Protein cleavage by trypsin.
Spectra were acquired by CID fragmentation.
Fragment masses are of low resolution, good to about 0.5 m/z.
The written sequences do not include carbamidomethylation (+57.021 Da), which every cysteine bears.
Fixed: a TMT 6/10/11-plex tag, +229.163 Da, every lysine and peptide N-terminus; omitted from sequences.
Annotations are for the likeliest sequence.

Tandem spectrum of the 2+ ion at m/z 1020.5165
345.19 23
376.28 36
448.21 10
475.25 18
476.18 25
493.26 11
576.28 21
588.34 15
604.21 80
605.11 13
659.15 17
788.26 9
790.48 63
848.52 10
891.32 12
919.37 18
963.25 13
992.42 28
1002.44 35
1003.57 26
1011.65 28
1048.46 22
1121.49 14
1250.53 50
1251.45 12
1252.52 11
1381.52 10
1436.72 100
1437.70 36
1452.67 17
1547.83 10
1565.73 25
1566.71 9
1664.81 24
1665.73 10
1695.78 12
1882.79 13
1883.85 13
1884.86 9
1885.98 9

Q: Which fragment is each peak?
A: 376.28 y1 +K | 475.25 y2 +V | 588.34 y3 +L | 659.15 y4 +A | 790.48 y5 +M | 992.42 y7 +SD | 1121.49 y8 +E | 1436.72 y11 +PSM | 1695.78 y13 +MQ | 848.52 y13++ | 345.19 b1 +D | 476.18 b2 +M | 604.21 b3 +Q | 788.26 b5 +PS | 919.37 b6 +M | 1048.46 b7 +E | 1250.53 b9 +SD | 1381.52 b10 +M | 1452.67 b11 +A | 1565.73 b12 +L | 1664.81 b13 +V | 448.21 a2 | 576.28 a3 | 891.32 a6 | 1547.83 y12-NH3 or b12-H2O | 1011.65 precursor-H2O++ | 605.11 b3 iso1 | 1251.45 b9 iso1 | 1437.70 y11 iso1 | 1566.71 b12 iso1 | 1665.73 b13 iso1

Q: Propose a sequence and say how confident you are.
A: DMQPSMESDMALVK (0.99)

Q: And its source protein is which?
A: Microtubule-associated protein 4 (MAP4, P27816), residues 291 to 304.

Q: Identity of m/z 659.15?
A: m/z 659.15 is assigned as y4, that is, the last 4 residues (ALVK), charge 1+.

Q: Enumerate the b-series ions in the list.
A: b1, b2, b3, b5, b6, b7, b9, b10, b11, b12 and b13.